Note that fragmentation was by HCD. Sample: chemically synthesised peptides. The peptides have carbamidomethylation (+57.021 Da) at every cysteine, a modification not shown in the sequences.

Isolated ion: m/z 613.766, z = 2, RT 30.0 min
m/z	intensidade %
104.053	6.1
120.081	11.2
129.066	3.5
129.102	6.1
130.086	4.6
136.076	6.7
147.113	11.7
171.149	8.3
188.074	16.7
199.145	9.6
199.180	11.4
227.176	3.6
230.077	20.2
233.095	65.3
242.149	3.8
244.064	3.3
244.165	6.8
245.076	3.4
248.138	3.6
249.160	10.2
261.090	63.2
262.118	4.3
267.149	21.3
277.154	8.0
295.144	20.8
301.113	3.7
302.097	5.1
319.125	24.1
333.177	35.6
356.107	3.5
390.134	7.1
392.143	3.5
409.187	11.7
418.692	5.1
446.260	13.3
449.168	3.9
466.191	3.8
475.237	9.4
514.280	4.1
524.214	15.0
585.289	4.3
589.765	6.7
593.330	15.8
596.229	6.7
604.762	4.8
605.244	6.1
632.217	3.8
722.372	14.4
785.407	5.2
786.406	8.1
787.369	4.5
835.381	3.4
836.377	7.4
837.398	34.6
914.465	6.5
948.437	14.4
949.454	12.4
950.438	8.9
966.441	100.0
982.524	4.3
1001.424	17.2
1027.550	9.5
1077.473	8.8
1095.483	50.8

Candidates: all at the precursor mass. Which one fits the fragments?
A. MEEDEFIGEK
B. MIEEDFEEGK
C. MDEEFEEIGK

Candidate A.

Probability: 99%
Fragment matches: 104.053 = M immonium, 120.081 = F immonium, 129.102 = y1-H2O, 130.086 = y1-NH3, 147.113 = y1, 233.095 = a2, 245.076 = int(ED), 261.090 = b2, 333.177 = y3, 390.134 = b3, 392.143 = int(DEF), 446.260 = y4, 593.330 = y5, 604.762 = precursor-H2O 2+, 722.372 = y6, 837.398 = y7, 948.437 = y8-H2O, 966.441 = y8, 1077.473 = y9-H2O, 1095.483 = y9